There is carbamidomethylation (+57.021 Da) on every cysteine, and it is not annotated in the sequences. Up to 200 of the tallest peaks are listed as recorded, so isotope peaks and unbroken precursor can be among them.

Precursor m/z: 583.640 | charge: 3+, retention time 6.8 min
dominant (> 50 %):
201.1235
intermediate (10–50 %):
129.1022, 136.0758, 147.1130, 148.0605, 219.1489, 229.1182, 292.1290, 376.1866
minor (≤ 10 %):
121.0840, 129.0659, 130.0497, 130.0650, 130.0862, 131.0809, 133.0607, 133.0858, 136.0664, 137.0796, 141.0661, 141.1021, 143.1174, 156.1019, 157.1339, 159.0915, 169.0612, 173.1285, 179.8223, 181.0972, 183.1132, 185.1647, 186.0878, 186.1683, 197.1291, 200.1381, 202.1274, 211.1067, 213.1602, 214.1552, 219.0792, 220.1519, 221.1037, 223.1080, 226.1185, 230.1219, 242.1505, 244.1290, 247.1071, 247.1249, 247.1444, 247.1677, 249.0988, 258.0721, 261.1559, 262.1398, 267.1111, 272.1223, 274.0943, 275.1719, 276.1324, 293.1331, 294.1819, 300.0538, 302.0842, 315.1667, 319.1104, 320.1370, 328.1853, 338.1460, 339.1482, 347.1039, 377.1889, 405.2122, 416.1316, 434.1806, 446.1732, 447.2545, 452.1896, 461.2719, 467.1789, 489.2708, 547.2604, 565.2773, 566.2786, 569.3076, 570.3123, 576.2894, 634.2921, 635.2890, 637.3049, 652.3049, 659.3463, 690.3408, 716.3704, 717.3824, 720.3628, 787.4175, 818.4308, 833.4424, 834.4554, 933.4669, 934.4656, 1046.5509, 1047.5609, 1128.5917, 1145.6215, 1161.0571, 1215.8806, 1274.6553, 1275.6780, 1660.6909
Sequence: DIFVEVLDKNDSLNK
Match probability: 99%
Calculated monoisotopic mass: 1747.8992 Da; Explained intensity: 53%; Backbone bonds with an ion: 12 of 14; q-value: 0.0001; From protein: Threonine--tRNA ligase (thrS, P56071); Location: 541-555; Protein's organism: Helicobacter pylori; Neutral mass: 1747.898 Da; Order taken from the database: D1-I2, S12-L13
Marked peaks: 147.1130 y1, 261.1559 y2, 131.0809 y2++, 461.2719 y4, 576.2894 y5, 690.3408 y6, 818.4308 y7, 933.4669 y8, 1046.5509 y9, 1145.6215 y10, 1274.6553 y11, 229.1182 b2, 376.1866 b3, 129.1022 y1-H2O, 130.0862 y1-NH3, 244.1290 y2-NH3, 1128.5917 y10-NH3, 211.1067 b2-H2O, 201.1235 a2, 185.1647 int VL-CO, 213.1602 int VL, 219.1489 int FV-CO, 247.1444 int FV, 315.1667 int SLN, 328.1853 int VEV, 489.2708 int IFVE, 186.1683 int VL-CO isotope, 202.1274 a2 isotope, 220.1519 int FV-CO isotope, 230.1219 b2 isotope, 377.1889 b3 isotope, 934.4656 y8 isotope, 1047.5609 y9 isotope

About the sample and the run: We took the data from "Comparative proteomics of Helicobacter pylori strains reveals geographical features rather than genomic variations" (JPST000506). Conditions of this sample: organism: Helicobacter pylori. Digestion enzyme: trypsin.